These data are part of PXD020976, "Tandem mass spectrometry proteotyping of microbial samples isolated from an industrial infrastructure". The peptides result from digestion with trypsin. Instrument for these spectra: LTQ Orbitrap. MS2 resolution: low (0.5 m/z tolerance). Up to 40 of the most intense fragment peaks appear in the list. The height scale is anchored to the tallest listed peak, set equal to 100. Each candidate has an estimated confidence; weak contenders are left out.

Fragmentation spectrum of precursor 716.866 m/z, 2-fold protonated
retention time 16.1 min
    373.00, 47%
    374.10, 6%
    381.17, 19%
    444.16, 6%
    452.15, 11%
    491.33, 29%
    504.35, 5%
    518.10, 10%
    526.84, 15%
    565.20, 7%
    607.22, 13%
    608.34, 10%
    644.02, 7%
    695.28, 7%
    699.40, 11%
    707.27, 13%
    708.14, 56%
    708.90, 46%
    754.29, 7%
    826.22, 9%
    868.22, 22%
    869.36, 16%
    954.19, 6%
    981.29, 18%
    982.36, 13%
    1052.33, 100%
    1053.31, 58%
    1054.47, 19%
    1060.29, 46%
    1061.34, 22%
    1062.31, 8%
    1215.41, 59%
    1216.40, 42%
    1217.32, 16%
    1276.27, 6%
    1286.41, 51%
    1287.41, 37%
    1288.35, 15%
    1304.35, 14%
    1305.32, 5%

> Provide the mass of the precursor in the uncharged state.
In daltons, 1431.717, from (m/z − 1.00728) × 2.

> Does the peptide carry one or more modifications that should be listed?
None.

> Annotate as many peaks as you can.
mz,ion
381.17,y3 +YAK
452.15,y4 +A
565.20,y5 +L
826.22,y7 +FN
1060.29,y9 +AY
373.00,b3 +RTD
444.16,b4 +A
607.22,b5 +Y
754.29,b6 +F
868.22,b7 +N
981.29,b8 +L
491.33,b8(2+)
1052.33,b9 +A
526.84,b9(2+)
1215.41,b10 +Y
1286.41,b11 +A
374.10,b3 13C
869.36,b7 13C
982.36,b8 13C
1053.31,b9 13C
1061.34,y9 13C
1216.40,b10 13C
1287.41,b11 13C

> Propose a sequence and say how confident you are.
RTDAYFNLAYAK [confident, 99%]

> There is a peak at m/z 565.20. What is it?
m/z 565.20 is y5: the last 5 residues (LAYAK), charge 1+.